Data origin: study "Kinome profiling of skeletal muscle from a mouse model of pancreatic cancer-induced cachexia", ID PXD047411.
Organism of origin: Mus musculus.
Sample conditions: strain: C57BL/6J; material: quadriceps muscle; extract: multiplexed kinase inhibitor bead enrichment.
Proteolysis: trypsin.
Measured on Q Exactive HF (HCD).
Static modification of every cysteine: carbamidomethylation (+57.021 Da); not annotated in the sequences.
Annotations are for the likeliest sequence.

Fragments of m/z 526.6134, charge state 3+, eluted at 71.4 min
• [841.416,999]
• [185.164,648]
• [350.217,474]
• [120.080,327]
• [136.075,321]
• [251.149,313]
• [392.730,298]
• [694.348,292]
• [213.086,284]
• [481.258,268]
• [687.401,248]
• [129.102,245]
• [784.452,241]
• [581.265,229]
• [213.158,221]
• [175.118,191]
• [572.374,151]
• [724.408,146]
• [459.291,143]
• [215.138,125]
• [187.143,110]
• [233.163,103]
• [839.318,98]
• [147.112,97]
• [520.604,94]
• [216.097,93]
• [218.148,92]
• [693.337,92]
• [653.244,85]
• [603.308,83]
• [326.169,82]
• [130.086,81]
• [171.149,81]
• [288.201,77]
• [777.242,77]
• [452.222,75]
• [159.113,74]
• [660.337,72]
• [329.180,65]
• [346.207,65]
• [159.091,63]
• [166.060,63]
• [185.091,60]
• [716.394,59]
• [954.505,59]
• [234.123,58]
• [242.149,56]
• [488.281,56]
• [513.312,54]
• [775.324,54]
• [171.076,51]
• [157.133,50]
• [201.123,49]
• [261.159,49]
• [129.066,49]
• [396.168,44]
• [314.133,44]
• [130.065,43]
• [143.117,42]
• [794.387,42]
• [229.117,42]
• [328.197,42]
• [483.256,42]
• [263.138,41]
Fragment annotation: 147.112 is y1 +K, 218.148 is y2 +A, 346.207 is y3 +Q, 459.291 is y4 +L, 572.374 is y5 +I, 687.401 is y6 +D, 784.452 is y7 +P, 392.730 is y7^2, 251.149 is b2 +IH, 350.217 is b3 +V, 481.258 is b4 +M, 693.337 is b6 +PD, 794.387 is b7 +T, 129.102 is y1-18, 130.086 is y1-17, 201.123 is y2-17, 328.197 is y3-18, 329.180 is y3-17, 314.133 is internal PDT, 326.169 is internal PDI
Call: IHVMPDTPDILQAK, probability 99%
Mods: none
Calculated mass: 1576.8283 Da
Share of listed intensity explained: 35%
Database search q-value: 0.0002
Protein: Nebulin (Neb, A0A571BF58)
Taxon: Mus musculus
Order not fixed by the main ion series: I1-H2, P5-D6
Probable co-eluting peptide: VIFLENYR, 2+, precursor 527.29. Ions: 175.118 is y1, 213.158 is b2, 452.222 is y3, 581.265 is y4, 694.348 is y5, 716.394 is b6, 841.416 is y6, 954.505 is y7